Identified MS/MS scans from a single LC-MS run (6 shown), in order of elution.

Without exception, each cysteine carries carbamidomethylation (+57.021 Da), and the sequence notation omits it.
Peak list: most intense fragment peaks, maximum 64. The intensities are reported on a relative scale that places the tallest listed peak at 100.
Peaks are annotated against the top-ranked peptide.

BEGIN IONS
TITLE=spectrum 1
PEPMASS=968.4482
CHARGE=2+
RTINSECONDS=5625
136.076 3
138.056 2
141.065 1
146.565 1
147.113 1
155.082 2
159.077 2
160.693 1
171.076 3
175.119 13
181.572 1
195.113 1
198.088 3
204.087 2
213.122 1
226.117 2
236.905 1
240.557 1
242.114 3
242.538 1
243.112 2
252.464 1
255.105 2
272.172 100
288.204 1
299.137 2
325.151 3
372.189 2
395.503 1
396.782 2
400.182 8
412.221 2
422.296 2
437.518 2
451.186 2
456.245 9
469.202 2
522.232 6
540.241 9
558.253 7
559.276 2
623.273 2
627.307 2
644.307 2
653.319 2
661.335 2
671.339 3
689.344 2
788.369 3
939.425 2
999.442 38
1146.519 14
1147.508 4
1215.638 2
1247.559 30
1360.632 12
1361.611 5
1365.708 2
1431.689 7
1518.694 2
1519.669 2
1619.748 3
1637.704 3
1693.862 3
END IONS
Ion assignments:
b2-18	141.065
b2	159.077
y1	175.119
b3-18	198.088
y2	272.172
b4-18	299.137
b5-18	400.182
b7-18	558.253
y5	644.307
b8-18	671.339
b8	689.344
y8	999.442
y9	1146.519
y10	1247.559
y11	1360.632
y12	1431.689
y13	1518.694
y14	1619.748
Best match: GTGTTSAITFPEEQEDPR
Confidence: high
Also possible: none

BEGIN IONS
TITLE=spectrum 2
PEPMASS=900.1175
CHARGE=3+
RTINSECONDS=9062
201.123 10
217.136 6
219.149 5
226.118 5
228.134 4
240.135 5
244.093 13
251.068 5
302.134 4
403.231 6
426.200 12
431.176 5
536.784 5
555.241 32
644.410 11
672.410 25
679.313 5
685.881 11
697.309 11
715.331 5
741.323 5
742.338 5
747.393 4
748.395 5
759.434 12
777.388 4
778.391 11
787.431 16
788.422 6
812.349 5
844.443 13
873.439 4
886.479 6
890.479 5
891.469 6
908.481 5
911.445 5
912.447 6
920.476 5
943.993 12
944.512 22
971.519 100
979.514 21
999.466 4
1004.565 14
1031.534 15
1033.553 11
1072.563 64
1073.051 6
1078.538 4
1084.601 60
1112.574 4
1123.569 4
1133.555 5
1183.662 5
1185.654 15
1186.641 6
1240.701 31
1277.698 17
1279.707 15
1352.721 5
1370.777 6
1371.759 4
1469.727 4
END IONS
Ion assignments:
y3	403.231
b4	426.200
y9^2	536.784
b5	555.241
y12^2	685.881
b6	741.323
y6	747.393
b7	812.349
y15^2	844.443
y16^2	908.481
y17^2	943.993
y18^2	979.514
y9	1072.563
y10	1185.654
y12	1370.777
Best match: [Gln->pyro-Glu]-QSINEWAAQTTDGKLPEVTKDVER
Confidence: fairly high
Also possible: none

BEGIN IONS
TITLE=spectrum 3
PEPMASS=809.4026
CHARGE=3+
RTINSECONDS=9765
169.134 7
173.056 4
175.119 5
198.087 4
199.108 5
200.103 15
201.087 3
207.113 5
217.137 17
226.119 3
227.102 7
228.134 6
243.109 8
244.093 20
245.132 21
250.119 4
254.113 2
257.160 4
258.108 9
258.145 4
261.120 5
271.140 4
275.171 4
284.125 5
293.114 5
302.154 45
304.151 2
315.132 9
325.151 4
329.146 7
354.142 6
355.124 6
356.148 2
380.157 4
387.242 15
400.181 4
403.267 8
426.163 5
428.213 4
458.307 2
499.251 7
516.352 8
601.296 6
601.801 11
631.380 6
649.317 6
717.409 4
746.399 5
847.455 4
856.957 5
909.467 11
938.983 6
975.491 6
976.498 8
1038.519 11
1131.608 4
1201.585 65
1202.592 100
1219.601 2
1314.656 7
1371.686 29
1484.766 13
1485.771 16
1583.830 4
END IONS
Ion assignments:
b2	173.056
int(GAV)	228.134
b3	244.093
y2-18	257.160
int(AEG)	258.108
y2-17	258.145
int(AQA)	271.140
y2	275.171
int(DAQ)	315.132
int(AAEG)	329.146
b4-18	354.142
b4-17	355.124
y3	403.267
b5-17	426.163
y4	516.352
y9^2	601.296
y9^2 M+1	601.801
y5	631.380
y10-17^2	649.317
y6	746.399
y15-18^2	847.455
y7	909.467
y8	1038.519
y9	1201.585
y9 M+1	1202.592
y10	1314.656
y11	1371.686
y12	1484.766
y12 M+1	1485.771
y13	1583.830
Best match: GDAQAAAEGAVLGLYEYDDLKQK via the M+1 peak
Confidence: fairly high
Also possible: none

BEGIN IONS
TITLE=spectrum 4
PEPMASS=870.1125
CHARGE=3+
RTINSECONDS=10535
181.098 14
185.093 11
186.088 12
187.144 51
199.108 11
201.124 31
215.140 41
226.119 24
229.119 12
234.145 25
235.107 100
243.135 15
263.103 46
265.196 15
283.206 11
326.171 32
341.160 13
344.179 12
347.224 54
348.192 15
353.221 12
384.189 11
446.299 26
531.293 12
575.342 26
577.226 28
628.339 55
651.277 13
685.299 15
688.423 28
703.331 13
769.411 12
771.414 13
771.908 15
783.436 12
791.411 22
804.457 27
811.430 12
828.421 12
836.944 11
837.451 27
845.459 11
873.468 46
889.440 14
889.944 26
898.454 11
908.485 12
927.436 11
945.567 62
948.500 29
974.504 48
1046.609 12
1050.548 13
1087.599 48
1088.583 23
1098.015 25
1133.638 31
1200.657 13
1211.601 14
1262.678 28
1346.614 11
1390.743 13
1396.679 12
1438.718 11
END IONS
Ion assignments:
y4-17^2	215.140
y2	234.145
a2	235.107
b2	263.103
y3	347.224
y4	446.299
y5	575.342
b5	577.226
y6	688.423
y17^2	908.485
y9	945.567
y10	1046.609
y11	1133.638
y12	1262.678
y13	1390.743
Best match: DFENASKPQSIQESTGSIIEVLSK via the M+1 peak
Confidence: fairly high
Also possible: none

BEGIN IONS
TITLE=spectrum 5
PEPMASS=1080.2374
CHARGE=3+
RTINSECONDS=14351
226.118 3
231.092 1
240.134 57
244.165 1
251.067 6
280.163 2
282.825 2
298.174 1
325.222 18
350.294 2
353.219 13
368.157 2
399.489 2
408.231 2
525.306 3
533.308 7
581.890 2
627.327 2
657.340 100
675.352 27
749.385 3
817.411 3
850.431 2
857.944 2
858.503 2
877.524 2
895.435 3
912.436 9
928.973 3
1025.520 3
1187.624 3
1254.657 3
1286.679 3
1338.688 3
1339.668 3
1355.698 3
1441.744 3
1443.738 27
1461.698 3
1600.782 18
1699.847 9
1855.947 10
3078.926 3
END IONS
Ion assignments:
b3	240.134
a4	325.222
b4	353.219
int(PLSNL)	525.306
y4	533.308
y6	749.385
y15^2	850.431
b9	877.524
y7	912.436
y8	1025.520
y10	1254.657
y24^2	1338.688
y11	1355.698
y26^2	1443.738
y14	1600.782
y15	1699.847
y17	1855.947
Best match: PAALPLSNLYETLGVVGSTTTQLYTDRTEK
Confidence: fairly high
Also possible: none

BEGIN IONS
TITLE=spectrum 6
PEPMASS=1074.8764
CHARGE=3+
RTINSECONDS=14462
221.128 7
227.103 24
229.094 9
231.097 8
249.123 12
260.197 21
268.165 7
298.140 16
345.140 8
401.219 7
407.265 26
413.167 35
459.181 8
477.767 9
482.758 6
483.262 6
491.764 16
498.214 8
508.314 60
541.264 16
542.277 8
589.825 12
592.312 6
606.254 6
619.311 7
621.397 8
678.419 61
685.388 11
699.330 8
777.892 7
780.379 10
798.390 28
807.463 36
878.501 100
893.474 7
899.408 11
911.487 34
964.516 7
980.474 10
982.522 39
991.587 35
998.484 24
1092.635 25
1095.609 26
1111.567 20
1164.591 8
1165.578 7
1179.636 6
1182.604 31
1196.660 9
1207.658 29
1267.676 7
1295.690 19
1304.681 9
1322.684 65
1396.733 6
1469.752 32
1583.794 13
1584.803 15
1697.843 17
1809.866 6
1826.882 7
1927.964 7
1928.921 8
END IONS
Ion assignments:
int(TF-28)	221.128
int(EP)	227.103
int(NN)	229.094
int(TE)	231.097
int(TF)	249.123
y2	260.197
b3	298.140
int(TEN)	345.140
y3	407.265
int(PEAD)	413.167
int(TENN)	459.181
b5	498.214
y4	508.314
int(PEADK)	541.264
y5	621.397
y6	678.419
y7	807.463
y8	878.501
b9	899.408
b10-18	980.474
y9	991.587
b10	998.484
y10	1092.635
b11	1111.567
b12-18	1164.591
b12-17	1165.578
b12	1182.604
y11	1207.658
b13	1295.690
y12-18	1304.681
y12	1322.684
b14	1396.733
y13	1469.752
y14	1583.794
y14 M+1	1584.803
y15	1697.843
y16-17	1809.866
y16	1826.882
Best match: AEPEADKGTVLALTENNFDDTIAEGITFIK
Confidence: high
Also possible: none

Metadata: Taxon: Homo sapiens. Conditions of this sample: material: colon mucosa biopsy; clinical group: rheumatoid arthritis, gastrointestinal healthy; method: label-free LC-MS/MS, Q Exactive Plus, positive DDA. Fragmentation type: HCD.